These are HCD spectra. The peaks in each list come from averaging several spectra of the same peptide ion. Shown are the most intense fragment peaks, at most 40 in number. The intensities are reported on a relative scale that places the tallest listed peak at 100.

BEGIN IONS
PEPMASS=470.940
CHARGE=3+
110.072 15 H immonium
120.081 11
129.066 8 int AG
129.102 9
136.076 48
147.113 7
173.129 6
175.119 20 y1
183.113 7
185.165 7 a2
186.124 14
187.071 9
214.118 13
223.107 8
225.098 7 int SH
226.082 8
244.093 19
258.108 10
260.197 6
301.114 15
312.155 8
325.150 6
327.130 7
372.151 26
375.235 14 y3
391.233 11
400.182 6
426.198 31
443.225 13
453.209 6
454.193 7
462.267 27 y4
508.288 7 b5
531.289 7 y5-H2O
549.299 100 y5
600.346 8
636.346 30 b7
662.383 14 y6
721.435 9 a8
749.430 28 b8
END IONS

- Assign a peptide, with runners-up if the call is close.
  VLSHAAGLISSSLR
Match confidence: 0.99

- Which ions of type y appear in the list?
  y1, y3, y4, y5 and y6.

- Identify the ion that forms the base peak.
  m/z 549.299 represents y5, namely the last 5 residues (SSSLR), charge 1+.

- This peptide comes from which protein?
  Probable diguanylate cyclase DgcQ (dgcQ, P76330), residues 455 to 468.